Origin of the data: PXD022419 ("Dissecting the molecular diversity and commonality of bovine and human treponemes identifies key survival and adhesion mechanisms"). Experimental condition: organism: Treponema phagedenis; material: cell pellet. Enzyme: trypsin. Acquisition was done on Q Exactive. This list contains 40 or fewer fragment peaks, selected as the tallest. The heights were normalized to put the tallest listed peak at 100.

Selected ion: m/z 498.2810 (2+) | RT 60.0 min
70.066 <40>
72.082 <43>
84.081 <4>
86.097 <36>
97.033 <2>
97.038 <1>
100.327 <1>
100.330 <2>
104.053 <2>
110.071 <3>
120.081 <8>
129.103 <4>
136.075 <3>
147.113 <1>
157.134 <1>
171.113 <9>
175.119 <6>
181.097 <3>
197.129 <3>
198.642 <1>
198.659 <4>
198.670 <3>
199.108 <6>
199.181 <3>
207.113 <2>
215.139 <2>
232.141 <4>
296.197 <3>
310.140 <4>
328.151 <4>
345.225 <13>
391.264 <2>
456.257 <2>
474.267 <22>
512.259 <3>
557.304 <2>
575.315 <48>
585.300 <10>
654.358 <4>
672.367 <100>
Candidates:
1. (-17.03)-QLVPTELGR | 99%
PTMs: cyclisation to pyroglutamate on the N-terminus | Formula: C44H74N12O14 | Precursor error: +2.7 ppm | Share of listed intensity explained: 85% | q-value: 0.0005 | Precursor neutral mass: 994.547 Da
Ions assigned:
70.066 <40> [P immonium]
72.082 <43> [V immonium]
84.081 <4> [unassigned]
86.097 <36> [L/I immonium]
97.033 <2> [unassigned]
97.038 <1> [unassigned]
100.327 <1> [unassigned]
100.330 <2> [unassigned]
104.053 <2> [unassigned]
110.071 <3> [unassigned]
120.081 <8> [unassigned]
129.103 <4> [unassigned]
136.075 <3> [unassigned]
147.113 <1> [unassigned]
157.134 <1> [unassigned]
171.113 <9> [int LG]
175.119 <6> [y1]
181.097 <3> [int PT-H2O]
197.129 <3> [a2]
198.642 <1> [unassigned]
198.659 <4> [unassigned]
198.670 <3> [unassigned]
199.108 <6> [int PT]
199.181 <3> [unassigned]
207.113 <2> [b2-H2O]
215.139 <2> [unassigned]
232.141 <4> [y2]
296.197 <3> [a3]
310.140 <4> [int PTE-H2O]
328.151 <4> [int PTE]
345.225 <13> [y3]
391.264 <2> [unassigned]
456.257 <2> [y4-H2O]
474.267 <22> [y4]
512.259 <3> [unassigned]
557.304 <2> [y5-H2O]
575.315 <48> [y5]
585.300 <10> [unassigned]
654.358 <4> [y6-H2O]
672.367 <100> [y6]